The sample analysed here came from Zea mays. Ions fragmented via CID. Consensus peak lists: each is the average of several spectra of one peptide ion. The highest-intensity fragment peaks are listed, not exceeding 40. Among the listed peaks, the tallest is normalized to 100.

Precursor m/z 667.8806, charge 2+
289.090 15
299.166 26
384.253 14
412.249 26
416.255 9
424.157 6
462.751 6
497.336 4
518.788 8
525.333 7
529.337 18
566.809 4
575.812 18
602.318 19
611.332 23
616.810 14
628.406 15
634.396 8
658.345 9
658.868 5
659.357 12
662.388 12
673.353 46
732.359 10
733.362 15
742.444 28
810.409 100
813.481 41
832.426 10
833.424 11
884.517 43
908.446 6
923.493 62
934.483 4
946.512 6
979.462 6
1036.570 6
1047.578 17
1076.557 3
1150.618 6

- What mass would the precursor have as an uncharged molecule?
  The calculation (m/z − 1.00728) × 2 returns 1333.747 Da.

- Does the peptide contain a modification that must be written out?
  None to report.

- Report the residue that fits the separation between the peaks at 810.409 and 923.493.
  A residue mass of 113.084, that of leucine or isoleucine (L/I), matches the observed gap of 113.084.

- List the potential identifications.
  1) LANILHANELAR, almost certain

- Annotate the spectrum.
  299.166 is b3, 384.253 is a4, 412.249 is b4, 497.336 is a5, 518.788 is y9++, 525.333 is b5, 566.809 is y10-H2O++, 575.812 is y10++, 602.318 is y5, 611.332 is y11++, 634.396 is a6, 658.868 is p-H2O++, 659.357 is p-NH3++, 662.388 is b6, 673.353 is y6, 810.409 is y7, 923.493 is y8, 1036.570 is y9, 1150.618 is y10

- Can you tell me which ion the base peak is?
  The peak at m/z 810.409 is the ion y7, which here means the last 7 residues (HANELAR), charge 1+.